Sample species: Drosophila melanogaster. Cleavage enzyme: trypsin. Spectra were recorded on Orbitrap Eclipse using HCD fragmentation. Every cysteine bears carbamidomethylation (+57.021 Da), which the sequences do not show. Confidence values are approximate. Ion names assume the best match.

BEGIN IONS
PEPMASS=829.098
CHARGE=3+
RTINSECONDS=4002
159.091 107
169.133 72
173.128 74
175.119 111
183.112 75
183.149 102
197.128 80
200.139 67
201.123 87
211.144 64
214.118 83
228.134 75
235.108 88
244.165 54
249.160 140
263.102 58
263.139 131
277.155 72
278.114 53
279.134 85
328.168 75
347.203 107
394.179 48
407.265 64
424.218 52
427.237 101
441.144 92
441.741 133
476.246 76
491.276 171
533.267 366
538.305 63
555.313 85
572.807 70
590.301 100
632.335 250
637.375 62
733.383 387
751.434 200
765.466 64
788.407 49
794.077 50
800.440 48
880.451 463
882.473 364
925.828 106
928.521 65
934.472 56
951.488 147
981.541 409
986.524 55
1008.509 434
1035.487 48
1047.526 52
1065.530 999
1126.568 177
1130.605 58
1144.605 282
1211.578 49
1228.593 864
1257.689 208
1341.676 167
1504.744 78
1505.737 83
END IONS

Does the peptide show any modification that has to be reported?
Negative.

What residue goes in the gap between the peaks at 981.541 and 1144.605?
The difference is 163.064, which corresponds to tyrosine (Y), residue mass 163.063.

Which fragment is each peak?
y11 1065.530, y12 1228.593, y8 880.451, y10 1008.509, b9 981.541, y7 733.383, y5 533.267, b8 882.473, b10 1144.605, y6 632.335, b11 1257.689, b7 751.434, b9++ 491.276, y13 1341.676, y9 951.488, internal YI-CO 249.160, b8++ 441.741, internal VY 263.139, y1 175.119, y3 347.203, internal PL-CO 183.149, internal PVMV 427.237, internal PVMVY 590.301, internal TV 201.123, b5 555.313, y14 iso1 1505.737, internal PV 197.128, y14 1504.744, y4 476.246, internal TV-H2O 183.112, internal PVM 328.168, internal TV-CO 173.128, internal PV-CO 169.133, internal YI 277.155, b10++ 572.807, internal PL 211.144, internal PLPV 407.265, internal PLPVM 538.305, internal PLPVMV 637.375, internal YGG 278.114, b4-H2O 424.218, y11-H2O 1047.526, y12-NH3 1211.578, internal MVY 394.179

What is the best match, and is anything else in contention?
{"SEKPLPVMVYIYGGAFTVGEATR": "secure, 99%"}

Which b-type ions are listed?
b5, b7, b8, b9, b10 and b11.

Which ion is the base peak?
The peak at m/z 1065.530 comes from y11, that is, the last 11 residues (GGAFTVGEATR), charge 1+.

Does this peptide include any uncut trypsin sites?
None were missed.

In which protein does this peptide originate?
carboxylesterase (alpha-Est5, A0A0B4K6V8), residues 101 to 123.